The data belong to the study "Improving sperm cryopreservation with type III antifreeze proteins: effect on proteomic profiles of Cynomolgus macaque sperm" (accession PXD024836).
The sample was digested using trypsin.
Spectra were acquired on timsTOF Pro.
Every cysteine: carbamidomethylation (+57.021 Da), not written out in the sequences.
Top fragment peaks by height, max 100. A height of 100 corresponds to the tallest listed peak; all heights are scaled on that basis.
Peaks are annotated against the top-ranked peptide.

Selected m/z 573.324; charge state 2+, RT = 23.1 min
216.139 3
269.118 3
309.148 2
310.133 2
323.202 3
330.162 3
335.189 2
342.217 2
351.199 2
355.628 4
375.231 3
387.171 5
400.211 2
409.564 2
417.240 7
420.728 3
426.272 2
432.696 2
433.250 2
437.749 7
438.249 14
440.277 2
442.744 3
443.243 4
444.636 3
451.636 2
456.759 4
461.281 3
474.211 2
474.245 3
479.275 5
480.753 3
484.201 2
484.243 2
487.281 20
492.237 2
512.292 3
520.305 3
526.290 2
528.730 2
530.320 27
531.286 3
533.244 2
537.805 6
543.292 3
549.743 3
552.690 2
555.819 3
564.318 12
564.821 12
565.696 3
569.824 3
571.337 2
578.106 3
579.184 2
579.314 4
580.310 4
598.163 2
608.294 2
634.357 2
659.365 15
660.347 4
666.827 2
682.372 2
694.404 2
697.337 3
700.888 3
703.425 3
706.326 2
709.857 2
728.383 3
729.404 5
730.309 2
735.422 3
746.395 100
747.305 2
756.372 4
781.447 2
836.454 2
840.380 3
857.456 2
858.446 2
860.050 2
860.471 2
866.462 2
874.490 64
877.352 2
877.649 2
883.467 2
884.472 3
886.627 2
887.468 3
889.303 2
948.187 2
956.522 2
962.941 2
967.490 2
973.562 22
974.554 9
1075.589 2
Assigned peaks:
SEL internal: 330.162
y3-NH3: 400.211
y3: 417.240
y7++: 437.749
SELI internal: 443.243
b5: 487.281
y4: 530.320
y9++: 537.805
parent-H2O++: 564.318
parent-H2O++ 13C: 564.821
y5: 659.365
y6-H2O: 728.383
b7: 729.404
y6: 746.395
y7-NH3: 857.456
y7: 874.490
y8-NH3: 956.522
y8: 973.562
Call: ATVKSELIER
Estimated probability: 0.99
Theoretical neutral mass: 1144.6452 Da
Matched intensity: 57%
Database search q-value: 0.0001
Precursor neutral mass: 1144.633 Da
Specificity: one end was not made by the enzyme
Residues whose order the peaks leave open: I8-R10